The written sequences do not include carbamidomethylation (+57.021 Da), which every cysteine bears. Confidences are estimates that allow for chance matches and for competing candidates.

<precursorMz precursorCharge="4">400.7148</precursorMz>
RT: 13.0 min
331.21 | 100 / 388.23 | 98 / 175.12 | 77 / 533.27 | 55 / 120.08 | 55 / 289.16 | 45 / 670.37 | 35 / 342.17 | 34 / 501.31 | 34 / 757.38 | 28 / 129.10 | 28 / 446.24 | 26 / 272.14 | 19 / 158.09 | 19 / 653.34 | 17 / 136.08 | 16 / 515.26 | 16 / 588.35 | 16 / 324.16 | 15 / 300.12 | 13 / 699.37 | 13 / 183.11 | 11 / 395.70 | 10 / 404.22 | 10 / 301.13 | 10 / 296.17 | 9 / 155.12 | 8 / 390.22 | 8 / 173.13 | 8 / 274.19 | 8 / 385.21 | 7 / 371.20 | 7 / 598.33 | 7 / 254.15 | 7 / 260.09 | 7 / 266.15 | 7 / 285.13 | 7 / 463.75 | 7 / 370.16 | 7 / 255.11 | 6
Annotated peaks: 175.12 [y1] | 274.19 [y2] | 331.21 [y3] | 446.24 [y4] | 533.27 [y5] | 670.37 [b6] | 404.22 [b7++] | 158.09 [y1-NH3] | 515.26 [y5-H2O] | 183.11 [b2-NH3] | 254.15 [b3-NH3] | 653.34 [b6-NH3] | 395.70 [b7-NH3++] | 260.09 [SDG internal] | 285.13 [HF internal] | 301.13 [YH internal] | 120.08 [imm(F)] | 136.08 [imm(Y)]
Best match: KAAVYHHFISDGVR [secure, 99%]
Calculated mass: 1598.8318 Da
Matched intensity: 53%
Bonds covered: 7 of 13
Protein match: Complement C3 (C3, P01024)
Residues: 913-926
Protein's organism: Homo sapiens
Termini: one end was not made by the enzyme
Residues the ladder does not order: K1-H6, F8-I9

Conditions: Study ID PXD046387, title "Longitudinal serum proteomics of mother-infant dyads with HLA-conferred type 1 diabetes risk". The biological source of the sample is Homo sapiens. Sample details: material: serum; clinical group: HLA-conferred type 1 diabetes risk. Digestion of the proteins employed trypsin. Mass spectrometer Q Exactive HF, fragmentation HCD.